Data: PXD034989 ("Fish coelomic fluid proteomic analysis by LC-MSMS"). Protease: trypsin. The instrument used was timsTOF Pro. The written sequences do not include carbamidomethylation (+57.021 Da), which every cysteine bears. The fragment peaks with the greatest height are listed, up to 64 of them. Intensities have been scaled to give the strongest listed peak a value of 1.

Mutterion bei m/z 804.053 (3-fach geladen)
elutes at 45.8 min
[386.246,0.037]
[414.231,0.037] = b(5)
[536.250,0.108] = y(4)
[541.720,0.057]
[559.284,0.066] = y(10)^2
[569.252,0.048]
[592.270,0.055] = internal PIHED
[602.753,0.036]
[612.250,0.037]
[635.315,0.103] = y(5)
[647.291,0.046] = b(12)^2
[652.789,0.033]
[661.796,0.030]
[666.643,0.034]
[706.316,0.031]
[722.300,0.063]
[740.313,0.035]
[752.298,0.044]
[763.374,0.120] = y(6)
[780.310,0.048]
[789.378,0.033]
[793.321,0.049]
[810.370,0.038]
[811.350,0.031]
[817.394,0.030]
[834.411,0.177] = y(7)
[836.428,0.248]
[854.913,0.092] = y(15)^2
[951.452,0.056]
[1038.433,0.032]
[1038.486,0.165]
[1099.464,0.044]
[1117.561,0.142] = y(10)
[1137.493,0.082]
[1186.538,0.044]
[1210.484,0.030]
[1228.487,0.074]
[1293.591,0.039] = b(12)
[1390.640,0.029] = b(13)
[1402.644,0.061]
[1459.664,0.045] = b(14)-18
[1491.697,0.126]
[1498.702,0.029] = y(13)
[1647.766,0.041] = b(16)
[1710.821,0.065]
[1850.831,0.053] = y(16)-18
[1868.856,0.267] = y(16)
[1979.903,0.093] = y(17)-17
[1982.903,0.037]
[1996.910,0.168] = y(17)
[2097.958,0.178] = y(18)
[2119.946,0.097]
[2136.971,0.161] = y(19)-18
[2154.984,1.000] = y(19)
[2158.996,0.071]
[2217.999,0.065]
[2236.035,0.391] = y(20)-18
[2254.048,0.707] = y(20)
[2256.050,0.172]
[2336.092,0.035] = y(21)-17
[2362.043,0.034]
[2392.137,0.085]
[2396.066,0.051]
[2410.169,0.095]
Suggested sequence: GVVGTQCPIHEDPSVAQVTQCK
Posterior probability: 99%
Mods: only the fixed ones; Molecular formula: C100H164N30O35S2; Calculated mass: 2409.1417 Da; Matched intensity: 63%; Bonds covered: 13 of 21; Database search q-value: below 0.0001; Source protein: Cystatin-like (LOC113112610, A0A6P6QP77); Residues: 88-109; Precursor neutral mass: 2409.137 Da; Stretches of unproven order: G1-V2, P8-I9, H10-D12, S14-V15, T19-K22
Likely also present: QSCHVQASNSEFSDPCVGIYK (3+, m/z 805.02): b(5) 612.25, b(6) 740.31, b(7) 811.35, y(7) 836.43, y(8) 951.45, y(9) 1038.49, b(11) 1228.49